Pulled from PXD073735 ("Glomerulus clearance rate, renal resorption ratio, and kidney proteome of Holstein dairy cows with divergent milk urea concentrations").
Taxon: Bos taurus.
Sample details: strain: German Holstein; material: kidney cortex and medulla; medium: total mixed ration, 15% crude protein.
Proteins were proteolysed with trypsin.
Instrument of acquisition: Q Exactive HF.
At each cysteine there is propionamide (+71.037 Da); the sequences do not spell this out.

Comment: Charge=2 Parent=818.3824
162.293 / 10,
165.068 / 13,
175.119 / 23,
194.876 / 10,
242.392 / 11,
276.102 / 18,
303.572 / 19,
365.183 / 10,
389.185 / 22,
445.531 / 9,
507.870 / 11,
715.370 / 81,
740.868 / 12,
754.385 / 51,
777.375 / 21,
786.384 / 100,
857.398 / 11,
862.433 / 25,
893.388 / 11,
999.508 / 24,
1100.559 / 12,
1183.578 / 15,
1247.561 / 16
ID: M(+15.99)QIM(+15.99)THFPGAISDR
Match probability: 99%
Molecular formula: C69H110N20O22S2
Monoisotopic mass: 1634.7545 Da
Error: -2.6 ppm
Cleavages seen: 7 of 13
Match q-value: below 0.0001
Protein's organism: Bos taurus
Residues whose order the peaks leave open: M1-Q2, P8-D13
Peak annotations: 175.119 = y1, 276.102 = b2, 389.185 = b3, 715.370 = y7, 786.384 = parent-CH4SO++, 857.398 = b7-CH4SO, 862.433 = y8, 999.508 = y9, 1100.559 = y10, 1183.578 = y11-CH4SO, 1247.561 = y11